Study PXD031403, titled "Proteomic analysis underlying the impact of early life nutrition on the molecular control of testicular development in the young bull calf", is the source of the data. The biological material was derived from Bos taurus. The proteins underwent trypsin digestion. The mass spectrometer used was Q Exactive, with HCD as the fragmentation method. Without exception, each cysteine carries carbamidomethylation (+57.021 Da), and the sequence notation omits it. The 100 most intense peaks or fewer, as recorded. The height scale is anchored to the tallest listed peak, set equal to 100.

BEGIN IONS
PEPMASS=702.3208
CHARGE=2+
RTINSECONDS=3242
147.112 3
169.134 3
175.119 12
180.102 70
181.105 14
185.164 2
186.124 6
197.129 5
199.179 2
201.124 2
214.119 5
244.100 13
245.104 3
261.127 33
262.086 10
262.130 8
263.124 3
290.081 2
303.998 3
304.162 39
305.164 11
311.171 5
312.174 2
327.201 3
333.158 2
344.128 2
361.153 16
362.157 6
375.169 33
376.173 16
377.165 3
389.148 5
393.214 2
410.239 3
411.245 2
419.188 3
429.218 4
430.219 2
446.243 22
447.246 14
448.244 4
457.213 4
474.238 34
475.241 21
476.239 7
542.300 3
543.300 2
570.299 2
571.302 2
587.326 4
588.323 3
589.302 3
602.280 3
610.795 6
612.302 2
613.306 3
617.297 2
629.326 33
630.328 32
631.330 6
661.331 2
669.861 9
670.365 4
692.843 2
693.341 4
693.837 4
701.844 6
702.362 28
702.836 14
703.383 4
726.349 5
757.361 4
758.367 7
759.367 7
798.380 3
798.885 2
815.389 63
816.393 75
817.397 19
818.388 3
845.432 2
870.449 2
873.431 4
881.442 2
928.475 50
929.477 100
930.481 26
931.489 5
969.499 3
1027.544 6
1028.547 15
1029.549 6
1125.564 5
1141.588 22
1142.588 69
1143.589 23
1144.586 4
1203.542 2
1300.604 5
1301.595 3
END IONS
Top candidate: AESGWFHVEEGR
Confidence in the match: probable, 90%
Modifications: none
Elemental formula: C62H86N18O20
Precursor error: +0.3 ppm
Bond coverage: 5 of 11
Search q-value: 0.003
Interpreted peaks: 175.12 [y1], 726.35 [y6], 873.43 [y7], 602.28 [y10++], 589.30 [y5], 1203.54 [y10]
Probable co-eluting peptide: IM(ox)NVIGEPIDER (2+), giving 261.13 [b2], 304.16 [y2], 375.17 [b3], 419.19 [y3], 474.24 [b4], 587.33 [b5], 629.33 [y5], 758.37 [y6], 815.39 [y7], 928.48 [y8], 1027.54 [y9], 1141.59 [y10]